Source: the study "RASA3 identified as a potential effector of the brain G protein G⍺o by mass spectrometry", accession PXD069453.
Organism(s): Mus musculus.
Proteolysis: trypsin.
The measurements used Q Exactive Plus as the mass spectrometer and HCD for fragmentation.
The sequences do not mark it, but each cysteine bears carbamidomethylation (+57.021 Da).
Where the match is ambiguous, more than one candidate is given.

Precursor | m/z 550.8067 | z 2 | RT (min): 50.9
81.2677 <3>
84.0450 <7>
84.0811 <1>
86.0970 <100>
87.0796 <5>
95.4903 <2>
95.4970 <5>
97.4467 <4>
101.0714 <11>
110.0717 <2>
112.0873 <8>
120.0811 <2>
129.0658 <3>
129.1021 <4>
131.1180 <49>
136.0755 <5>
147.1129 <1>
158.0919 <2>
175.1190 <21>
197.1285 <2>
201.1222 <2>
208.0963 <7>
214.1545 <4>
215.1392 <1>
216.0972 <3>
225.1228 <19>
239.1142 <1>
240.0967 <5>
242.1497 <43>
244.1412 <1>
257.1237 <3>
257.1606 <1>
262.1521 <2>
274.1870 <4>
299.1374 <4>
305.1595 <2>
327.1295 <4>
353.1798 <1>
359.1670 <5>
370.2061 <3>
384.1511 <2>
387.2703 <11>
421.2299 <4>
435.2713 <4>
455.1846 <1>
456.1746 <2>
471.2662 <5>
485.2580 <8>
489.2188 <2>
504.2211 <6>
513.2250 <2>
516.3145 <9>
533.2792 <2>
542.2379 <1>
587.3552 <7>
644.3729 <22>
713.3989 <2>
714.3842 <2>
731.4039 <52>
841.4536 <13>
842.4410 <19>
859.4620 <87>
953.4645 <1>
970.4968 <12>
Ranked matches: {"LQQSGAELVR": 0.99}
Elemental formula: C46H81N15O16; Monoisotopic mass: 1099.5986 Da; Precursor mass error: +0.3 ppm; Explained intensity: 77%; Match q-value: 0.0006; Precursor neutral mass: 1099.599 Da; Termini: one end was not made by the enzyme
Marked peaks:
| m/z | ion |
|---|---|
| 84.0450 | Imm-E-18 |
| 86.0970 | Imm-L/I |
| 101.0714 | Imm-Q |
| 112.0873 | Imm-R-17 |
| 129.0658 | int(GA) |
| 158.0919 | y1-17 |
| 175.1190 | y1 |
| 214.1545 | a2 |
| 216.0972 | int(QS) |
| 225.1228 | b2-17 |
| 242.1497 | b2 |
| 257.1237 | int(QQ) |
| 257.1606 | y2-17 |
| 274.1870 | y2 |
| 353.1798 | b3-17 |
| 370.2061 | b3 |
| 387.2703 | y3 |
| 421.2299 | y8-18(2+) |
| 485.2580 | y9-18(2+) |
| 516.3145 | y4 |
| 587.3552 | y5 |
| 644.3729 | y6 |
| 713.3989 | y7-18 |
| 714.3842 | y7-17 |
| 731.4039 | y7 |
| 841.4536 | y8-18 |
| 842.4410 | y8-17 |
| 859.4620 | y8 |
| 970.4968 | y9-17 |